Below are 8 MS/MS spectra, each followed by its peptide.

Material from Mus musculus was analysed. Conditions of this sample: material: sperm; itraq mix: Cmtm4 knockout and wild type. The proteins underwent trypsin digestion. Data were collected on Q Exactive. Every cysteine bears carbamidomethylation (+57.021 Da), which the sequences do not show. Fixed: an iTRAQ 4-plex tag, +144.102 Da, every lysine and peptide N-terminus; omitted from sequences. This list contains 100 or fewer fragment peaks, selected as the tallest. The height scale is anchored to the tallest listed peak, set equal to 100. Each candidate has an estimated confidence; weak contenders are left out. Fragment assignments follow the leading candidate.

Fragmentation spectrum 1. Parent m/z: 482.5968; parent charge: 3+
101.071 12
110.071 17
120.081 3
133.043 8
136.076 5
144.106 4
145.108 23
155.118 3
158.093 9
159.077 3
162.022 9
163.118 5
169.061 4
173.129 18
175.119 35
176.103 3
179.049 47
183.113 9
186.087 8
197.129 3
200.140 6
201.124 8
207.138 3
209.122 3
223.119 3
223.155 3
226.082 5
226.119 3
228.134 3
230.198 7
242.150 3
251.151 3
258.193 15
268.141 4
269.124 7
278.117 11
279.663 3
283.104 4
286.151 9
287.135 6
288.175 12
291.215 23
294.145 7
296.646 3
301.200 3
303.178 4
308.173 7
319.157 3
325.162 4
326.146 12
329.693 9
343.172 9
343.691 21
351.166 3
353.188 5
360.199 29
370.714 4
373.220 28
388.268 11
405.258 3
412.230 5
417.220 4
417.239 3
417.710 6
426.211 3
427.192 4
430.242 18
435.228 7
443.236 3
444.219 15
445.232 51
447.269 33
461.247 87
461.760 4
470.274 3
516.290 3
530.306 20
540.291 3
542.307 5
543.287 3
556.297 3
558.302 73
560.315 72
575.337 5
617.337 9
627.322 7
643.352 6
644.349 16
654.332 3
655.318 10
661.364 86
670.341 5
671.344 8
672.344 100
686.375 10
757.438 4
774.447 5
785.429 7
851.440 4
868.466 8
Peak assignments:
ion	m/z
y1 +R	175.119
y2 +Q	303.178
y3 +G	360.199
y4 +T	461.247
y5 +V	560.315
y6 +T	661.364
y7 +L	774.447
b1 +I	258.193
b2 +D	373.220
b3 +G	430.242
b4 +Q	558.302
b5 +N	672.344
b6 +L	785.429
y1-NH3	158.093
y2-NH3	286.151
y3-NH3	343.172
y4-H2O	443.236
y4-NH3	444.219
y5-H2O	542.307
y5-NH3	543.287
y6-H2O	643.352
b3-H2O	412.230
b4-H2O	540.291
b5-H2O	654.332
b5-NH3	655.318
b7-H2O	868.466
a1	230.198
a4	530.306
a5	644.349
a6	757.438
internal-TG	159.077
internal-TV-CO	173.129
internal-TV-H2O	183.113
internal-GQ	186.087
internal-NL-CO	200.140
internal-TV	201.124
internal-NL	228.134
internal-TGQ-H2O	269.124
internal-TGQ	287.135
Imm-Q	101.071
intact tag	145.108
Top candidate: IDGQNLTVTGQR, 99%
Precursor mass error: -4.8 ppm
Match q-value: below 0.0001
Protein: Heat shock protein beta-9 (Hspb9, Q9DAM3)
Residues: 75-86

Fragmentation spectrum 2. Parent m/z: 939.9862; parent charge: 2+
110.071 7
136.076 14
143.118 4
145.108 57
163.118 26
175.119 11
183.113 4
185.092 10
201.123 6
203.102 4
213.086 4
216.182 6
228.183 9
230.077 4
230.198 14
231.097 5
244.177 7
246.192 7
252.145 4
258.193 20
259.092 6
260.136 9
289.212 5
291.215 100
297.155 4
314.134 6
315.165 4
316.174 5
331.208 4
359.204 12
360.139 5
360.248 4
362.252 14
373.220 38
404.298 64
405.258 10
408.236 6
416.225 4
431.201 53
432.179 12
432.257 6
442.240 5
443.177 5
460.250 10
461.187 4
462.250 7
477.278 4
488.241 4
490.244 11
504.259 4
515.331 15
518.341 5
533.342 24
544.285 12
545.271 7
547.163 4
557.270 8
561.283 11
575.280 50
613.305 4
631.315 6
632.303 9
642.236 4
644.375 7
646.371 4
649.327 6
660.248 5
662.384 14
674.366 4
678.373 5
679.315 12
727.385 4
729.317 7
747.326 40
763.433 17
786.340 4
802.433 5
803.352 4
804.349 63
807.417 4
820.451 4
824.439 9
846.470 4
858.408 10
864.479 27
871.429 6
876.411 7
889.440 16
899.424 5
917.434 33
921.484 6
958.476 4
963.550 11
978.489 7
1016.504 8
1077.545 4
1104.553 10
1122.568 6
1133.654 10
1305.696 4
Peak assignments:
ion	m/z
y1 +K	291.215
y2 +N	405.258
y3 +L	518.341
y4 +C	678.373
y5 +E	807.417
y7 +GN	978.489
y8 +V	1077.545
b1 +V	244.177
b3 +ME	504.259
b4 +G	561.283
b5 +L	674.366
b6 +Q	802.433
a1	216.182
a5	646.371
intact tag	145.108
Top candidate: VMEGLQVGNECLNK, 85%
Precursor mass error: -0.2 ppm
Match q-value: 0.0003
Protein: Charged multivesicular body protein 6 (Chmp6, P0C0A3)
Residues: 100-113

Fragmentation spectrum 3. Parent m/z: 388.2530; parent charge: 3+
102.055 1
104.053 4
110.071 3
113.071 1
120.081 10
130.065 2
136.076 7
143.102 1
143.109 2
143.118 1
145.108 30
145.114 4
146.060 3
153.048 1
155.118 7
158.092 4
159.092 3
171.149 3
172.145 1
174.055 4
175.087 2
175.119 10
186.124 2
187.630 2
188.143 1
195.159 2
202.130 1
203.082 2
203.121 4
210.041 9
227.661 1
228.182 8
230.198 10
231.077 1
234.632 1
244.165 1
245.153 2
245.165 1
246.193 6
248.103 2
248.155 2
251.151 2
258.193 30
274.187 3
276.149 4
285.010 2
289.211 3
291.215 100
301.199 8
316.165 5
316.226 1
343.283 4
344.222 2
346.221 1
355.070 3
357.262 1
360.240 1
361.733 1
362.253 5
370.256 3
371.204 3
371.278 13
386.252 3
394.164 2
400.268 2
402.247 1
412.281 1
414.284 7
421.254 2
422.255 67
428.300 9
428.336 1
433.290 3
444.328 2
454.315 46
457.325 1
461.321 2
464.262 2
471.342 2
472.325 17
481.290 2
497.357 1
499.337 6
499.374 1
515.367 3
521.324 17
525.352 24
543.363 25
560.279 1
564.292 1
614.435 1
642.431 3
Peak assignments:
ion	m/z
y1 +K	291.215
y2 +M	422.255
y3 +V	521.324
y5++ +AV	346.221
b1 +L	258.193
b2 +I	371.278
b3 +T	472.325
b4 +A	543.363
b5 +V	642.431
y1-NH3	274.187
y2-NH3++	203.121
b3-H2O	454.315
b4-H2O	525.352
a1	230.198
a2	343.283
a3	444.328
a4	515.367
a5	614.435
Imm-M	104.053
intact tag	145.108
Top candidate: LITAVVMK, 99%
Precursor mass error: -2.3 ppm
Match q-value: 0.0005
Protein: Protein transport protein Sec31A (Sec31a, Q3UPL0)
Residues: 627-634

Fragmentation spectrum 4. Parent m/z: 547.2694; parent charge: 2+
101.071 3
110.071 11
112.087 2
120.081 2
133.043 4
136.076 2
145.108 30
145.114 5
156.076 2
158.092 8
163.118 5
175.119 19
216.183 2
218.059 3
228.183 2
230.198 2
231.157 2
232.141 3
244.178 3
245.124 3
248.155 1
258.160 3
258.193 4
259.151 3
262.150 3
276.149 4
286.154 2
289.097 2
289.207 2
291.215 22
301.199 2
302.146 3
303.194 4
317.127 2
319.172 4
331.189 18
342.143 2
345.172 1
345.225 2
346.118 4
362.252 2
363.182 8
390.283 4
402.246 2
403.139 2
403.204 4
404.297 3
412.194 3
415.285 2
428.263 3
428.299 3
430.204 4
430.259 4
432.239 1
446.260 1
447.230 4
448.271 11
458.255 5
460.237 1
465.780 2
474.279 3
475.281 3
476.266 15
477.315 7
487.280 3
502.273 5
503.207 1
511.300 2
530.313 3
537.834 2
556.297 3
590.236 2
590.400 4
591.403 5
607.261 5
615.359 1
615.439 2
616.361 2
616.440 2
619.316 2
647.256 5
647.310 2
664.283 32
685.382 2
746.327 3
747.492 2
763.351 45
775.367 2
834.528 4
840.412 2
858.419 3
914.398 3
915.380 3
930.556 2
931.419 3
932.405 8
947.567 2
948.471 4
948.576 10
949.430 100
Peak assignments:
ion	m/z
y1 +R	175.119
y2 +S	262.150
y3 +G	319.172
y4 +Q	447.230
y5 +C	607.261
y6 +G	664.283
y7 +V	763.351
b1 +W	331.189
b2 +V	430.259
b3 +G	487.280
b4 +C	647.310
b5 +Q	775.367
y1-NH3	158.092
y2-NH3	245.124
y3-NH3	302.146
y4-NH3	430.204
y5-NH3	590.236
y6-NH3	647.256
y7-NH3	746.327
a1	303.194
a4	619.316
internal-VGC	317.127
internal-GCQ	346.118
internal-GCQG	403.139
Imm-Q	101.071
Imm-R-NH3	112.087
Imm-C(cam)	133.043
intact tag	145.108
Top candidate: WVGCQGSR, 99%
Precursor mass error: -1.3 ppm
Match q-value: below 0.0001
Protein: Sulfhydryl oxidase 2 (Qsox2, Q3TMX7)
Residues: 409-416

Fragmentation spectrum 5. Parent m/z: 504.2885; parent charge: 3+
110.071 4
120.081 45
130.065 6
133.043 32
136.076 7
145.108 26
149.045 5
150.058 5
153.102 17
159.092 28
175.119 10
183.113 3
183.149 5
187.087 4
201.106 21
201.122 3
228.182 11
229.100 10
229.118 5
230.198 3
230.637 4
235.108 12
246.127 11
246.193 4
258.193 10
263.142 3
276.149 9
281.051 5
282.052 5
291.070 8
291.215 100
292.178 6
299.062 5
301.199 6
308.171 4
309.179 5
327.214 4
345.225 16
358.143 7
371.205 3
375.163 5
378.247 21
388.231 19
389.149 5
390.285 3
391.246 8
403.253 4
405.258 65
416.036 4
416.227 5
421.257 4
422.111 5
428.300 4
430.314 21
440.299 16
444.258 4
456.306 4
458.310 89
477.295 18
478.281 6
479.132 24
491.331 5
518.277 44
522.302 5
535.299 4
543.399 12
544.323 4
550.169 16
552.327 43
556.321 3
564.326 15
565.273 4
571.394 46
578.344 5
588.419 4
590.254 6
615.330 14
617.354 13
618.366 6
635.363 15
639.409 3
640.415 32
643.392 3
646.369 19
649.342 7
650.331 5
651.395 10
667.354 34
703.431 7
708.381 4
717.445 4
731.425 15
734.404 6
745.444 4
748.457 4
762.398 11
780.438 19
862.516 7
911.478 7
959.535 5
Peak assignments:
ion	m/z
y1 +K	291.215
y2 +N	405.258
y3 +F	552.327
y4 +D	667.354
y5 +I	780.438
b1 +L	258.193
b2 +S	345.225
b3 +L	458.310
b4 +L	571.394
b5 +C	731.425
b7 +ID	959.535
y2-NH3	388.231
y3-NH3	535.299
y4-H2O	649.342
y4-NH3	650.331
y7-H2O++	518.277
b2-H2O	327.214
b3-H2O	440.299
a1	230.198
a3	430.314
a4	543.399
a5	703.431
internal-SL-H2O	183.113
internal-SL	201.122
internal-ID	229.118
internal-CID	389.149
Imm-F	120.081
Imm-C(cam)	133.043
intact tag	145.108
Top candidate: LSLLCIDFNK, 99%
Precursor mass error: -2.1 ppm
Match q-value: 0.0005
Protein: Thimet oligopeptidase (Thop1, Q8C1A5)
Residues: 171-180

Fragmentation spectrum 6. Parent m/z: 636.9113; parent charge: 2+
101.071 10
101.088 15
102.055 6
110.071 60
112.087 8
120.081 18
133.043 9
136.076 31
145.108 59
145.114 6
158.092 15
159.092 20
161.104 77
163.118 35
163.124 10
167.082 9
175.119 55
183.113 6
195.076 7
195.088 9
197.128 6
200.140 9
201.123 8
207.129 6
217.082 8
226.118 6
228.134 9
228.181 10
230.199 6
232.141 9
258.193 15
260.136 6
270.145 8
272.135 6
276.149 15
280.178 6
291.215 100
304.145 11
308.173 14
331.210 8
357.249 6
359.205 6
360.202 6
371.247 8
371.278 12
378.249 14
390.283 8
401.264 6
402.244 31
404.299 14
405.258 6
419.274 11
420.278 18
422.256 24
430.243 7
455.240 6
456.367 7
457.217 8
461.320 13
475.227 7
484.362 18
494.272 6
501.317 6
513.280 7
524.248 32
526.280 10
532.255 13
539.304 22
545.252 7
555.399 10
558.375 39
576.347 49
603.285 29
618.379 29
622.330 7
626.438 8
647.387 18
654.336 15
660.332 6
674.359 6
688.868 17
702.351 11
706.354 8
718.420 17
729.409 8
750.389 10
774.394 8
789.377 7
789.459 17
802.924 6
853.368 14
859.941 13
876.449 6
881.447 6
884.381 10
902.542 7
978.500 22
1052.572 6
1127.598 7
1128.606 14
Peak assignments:
ion	m/z
y1 +K	291.215
y2 +S	378.249
y4 +PT	576.347
y5 +A	647.387
y6 +A	718.420
y7 +A	789.459
y8 +L	902.542
b1 +I	258.193
b2 +L	371.278
b3 +L	484.362
b4 +A	555.399
b5 +A	626.438
a1	230.199
a3	456.367
intact tag	145.108
Top candidate: ILLAAAPTSK, 99%
Precursor mass error: +1.9 ppm
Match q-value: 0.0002

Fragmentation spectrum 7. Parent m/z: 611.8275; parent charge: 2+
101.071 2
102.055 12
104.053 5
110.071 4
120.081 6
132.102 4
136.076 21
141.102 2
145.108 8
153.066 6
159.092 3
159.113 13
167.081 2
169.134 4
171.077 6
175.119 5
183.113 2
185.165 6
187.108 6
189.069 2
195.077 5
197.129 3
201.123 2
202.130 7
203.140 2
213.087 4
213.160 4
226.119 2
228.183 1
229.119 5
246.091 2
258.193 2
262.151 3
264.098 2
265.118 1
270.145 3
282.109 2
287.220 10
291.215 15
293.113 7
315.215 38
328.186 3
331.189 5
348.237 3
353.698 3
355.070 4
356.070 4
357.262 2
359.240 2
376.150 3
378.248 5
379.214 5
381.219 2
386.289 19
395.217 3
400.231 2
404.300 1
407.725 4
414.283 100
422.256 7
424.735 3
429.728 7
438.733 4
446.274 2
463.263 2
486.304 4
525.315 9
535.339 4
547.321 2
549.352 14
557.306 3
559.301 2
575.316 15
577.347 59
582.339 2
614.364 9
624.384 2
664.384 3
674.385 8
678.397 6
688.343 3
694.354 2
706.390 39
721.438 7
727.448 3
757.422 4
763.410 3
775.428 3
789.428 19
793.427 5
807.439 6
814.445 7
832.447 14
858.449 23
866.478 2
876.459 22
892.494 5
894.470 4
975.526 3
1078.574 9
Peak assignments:
ion	m/z
y1 +L	132.102
y2 +A	203.140
b1 +L	258.193
b2 +T	359.240
b3 +S	446.274
b4 +E	575.316
b5 +V	674.385
b6 +T	775.428
b7 +G	832.447
b4-H2O	557.306
b6-H2O	757.422
b7-H2O	814.445
a4	547.321
Imm-E	102.055
Imm-M	104.053
intact tag	145.108
Top candidate: LTSEVTGMGAL, 90%
Precursor mass error: +0.6 ppm
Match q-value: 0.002
Protein: Poly(rC)-binding protein 3 (Pcbp3, P57722)
Residues: 361-371

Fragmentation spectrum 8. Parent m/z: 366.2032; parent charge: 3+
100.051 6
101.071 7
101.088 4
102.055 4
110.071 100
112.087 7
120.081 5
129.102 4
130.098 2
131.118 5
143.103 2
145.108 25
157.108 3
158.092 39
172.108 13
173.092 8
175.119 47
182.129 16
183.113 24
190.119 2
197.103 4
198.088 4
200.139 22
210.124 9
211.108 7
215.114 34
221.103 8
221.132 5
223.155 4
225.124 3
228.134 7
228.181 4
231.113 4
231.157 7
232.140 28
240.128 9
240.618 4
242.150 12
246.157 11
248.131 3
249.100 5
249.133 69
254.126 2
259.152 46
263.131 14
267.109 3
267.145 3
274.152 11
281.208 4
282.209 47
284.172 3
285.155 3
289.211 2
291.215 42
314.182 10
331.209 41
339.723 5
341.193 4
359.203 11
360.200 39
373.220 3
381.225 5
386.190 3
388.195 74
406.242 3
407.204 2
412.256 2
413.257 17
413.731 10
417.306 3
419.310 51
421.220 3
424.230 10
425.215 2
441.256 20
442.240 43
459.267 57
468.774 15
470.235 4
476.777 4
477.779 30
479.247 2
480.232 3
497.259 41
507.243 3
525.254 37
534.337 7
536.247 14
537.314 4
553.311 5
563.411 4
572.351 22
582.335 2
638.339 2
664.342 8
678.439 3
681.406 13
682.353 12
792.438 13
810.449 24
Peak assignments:
ion	m/z
y1 +R	175.119
y2 +G	232.140
y3 +V	331.209
y4 +Q	459.267
y5 +I	572.351
b1 +N	259.152
b2 +E	388.195
b3 +H	525.254
b3++	263.131
b4 +I	638.339
y1-H2O	157.108
y1-NH3	158.092
y2-NH3	215.114
y3-NH3	314.182
y4-H2O	441.256
y4-NH3	442.240
b3-H2O	507.243
b3-H2O++	254.126
b6-H2O++	424.230
a1	231.157
a3	497.259
parent-H2O+++	360.200
internal-QV-CO	200.139
internal-QV	228.134
internal-IQ	242.150
internal-EH-H2O	249.100
internal-EH	267.109
internal-QVG	285.155
Imm-Q	101.071
Imm-E	102.055
Imm-H	110.071
Imm-R-NH3	112.087
intact tag	145.108
Top candidate: NEHIQVGR, 99%
Precursor mass error: -2.7 ppm
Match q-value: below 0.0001
Protein: DnaJ homolog subfamily C member 10 (Dnajc10, Q9DC23)
Residues: 393-400